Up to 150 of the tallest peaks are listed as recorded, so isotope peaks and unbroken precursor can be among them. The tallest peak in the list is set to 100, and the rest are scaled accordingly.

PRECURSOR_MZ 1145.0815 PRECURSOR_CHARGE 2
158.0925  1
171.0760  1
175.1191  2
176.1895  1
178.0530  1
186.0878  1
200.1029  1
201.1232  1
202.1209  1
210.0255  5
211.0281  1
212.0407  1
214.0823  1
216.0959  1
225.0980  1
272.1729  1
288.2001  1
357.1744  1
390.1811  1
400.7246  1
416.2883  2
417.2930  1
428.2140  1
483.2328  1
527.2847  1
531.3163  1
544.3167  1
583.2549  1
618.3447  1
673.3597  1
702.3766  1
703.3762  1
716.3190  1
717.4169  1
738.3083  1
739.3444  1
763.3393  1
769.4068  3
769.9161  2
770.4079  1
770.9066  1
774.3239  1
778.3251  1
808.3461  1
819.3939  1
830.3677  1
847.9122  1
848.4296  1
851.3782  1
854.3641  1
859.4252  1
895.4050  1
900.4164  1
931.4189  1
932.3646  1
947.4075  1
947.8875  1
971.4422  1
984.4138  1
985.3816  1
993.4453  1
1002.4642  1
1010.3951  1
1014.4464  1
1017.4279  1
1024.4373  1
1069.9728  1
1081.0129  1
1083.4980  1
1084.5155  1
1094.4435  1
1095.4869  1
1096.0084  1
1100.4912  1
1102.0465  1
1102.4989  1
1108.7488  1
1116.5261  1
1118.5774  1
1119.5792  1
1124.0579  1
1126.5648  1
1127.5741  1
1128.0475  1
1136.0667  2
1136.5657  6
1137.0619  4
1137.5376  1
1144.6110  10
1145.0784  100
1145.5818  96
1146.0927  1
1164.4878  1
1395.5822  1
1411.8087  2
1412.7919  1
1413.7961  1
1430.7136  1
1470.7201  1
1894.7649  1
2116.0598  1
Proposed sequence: KFREEEQLLQEGEEQQLR, 0.90
Modified residues: none
Chemical formula: C97H157N29O35
Mass error: +3.8 ppm
Explained intensity: 8%
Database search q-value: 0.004
Protein match: Trichohyalin (TCHH, Q07283)
Protein's organism: Homo sapiens
Measured neutral mass: 2288.148 Da
Order not shown by the fragments: F2-E6, Q7-L9, Q10-E11, G12-E13
Explained peaks: precursor-NH3²⁺ = 1136.5657 | precursor-NH3²⁺ isotope = 1137.0619 | y1 = 175.1191 | precursor-H2O²⁺ = 1136.0667 | internal-LQEG = 428.2140 | b11 = 1430.7136 | y9 = 1116.5261 | y7 = 859.4252 | y4-NH3 = 527.2847 | b6 = 819.3939 | y17²⁺ = 1081.0129 | b12-NH3 = 1470.7201 | y5 = 673.3597 | y4 = 544.3167 | y8-NH3 = 971.4422 | y1-NH3 = 158.0925 | y2 = 288.2001

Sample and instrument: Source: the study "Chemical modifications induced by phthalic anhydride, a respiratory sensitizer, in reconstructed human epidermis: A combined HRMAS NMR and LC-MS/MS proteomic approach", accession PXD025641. The sample analysed here came from Homo sapiens. Sample details: material: reconstructed human epidermis. Proteins were proteolysed with trypsin. The data come from Q Exactive HF.